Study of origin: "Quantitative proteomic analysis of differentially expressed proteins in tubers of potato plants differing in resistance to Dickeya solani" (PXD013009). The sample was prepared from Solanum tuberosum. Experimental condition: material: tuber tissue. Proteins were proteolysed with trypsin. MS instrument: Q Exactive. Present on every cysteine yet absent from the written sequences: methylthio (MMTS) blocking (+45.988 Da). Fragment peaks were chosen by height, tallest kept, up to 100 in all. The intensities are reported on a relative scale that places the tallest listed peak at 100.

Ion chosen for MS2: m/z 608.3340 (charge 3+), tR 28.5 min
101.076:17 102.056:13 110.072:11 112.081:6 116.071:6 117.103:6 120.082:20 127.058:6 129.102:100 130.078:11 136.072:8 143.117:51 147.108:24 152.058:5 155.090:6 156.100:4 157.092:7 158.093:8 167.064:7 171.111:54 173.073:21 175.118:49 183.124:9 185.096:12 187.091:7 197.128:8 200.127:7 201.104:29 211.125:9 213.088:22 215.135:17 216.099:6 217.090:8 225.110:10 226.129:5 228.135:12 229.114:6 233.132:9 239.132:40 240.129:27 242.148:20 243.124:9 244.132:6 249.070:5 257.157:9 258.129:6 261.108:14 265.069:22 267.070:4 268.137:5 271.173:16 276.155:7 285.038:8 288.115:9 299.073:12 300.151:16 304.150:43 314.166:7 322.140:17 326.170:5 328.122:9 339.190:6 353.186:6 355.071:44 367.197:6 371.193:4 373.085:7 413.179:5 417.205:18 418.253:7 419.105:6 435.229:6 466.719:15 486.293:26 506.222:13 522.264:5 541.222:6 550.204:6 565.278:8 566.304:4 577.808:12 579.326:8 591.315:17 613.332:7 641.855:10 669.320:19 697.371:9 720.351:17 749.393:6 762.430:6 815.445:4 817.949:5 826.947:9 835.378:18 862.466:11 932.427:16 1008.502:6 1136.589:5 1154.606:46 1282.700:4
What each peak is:
ion	m/z
E immonium	102.056
y1-H2O	129.102
a2	143.117
b2	171.111
y2	276.155
y4	486.293
y10^2+	577.808
y11^2+	641.855
y12-NH3^2+	697.371
y13^2+	762.430
y14-H2O^2+	817.949
y14^2+	826.947
y15^2+	862.466
y10-H2O	1136.589
y10	1154.606
y11	1282.700
Peptide: VAEIQKPGEEQKPLEK (90%)
Calculated mass: 1821.9836 Da
Precursor mass error: -1.9 ppm
Share of listed intensity explained: 27%
Backbone bonds with an ion: 7 of 15
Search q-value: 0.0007
Neutral mass: 1821.980 Da
Order taken from the database: I4-Q5, P7-K12, P13-L14, E15-K16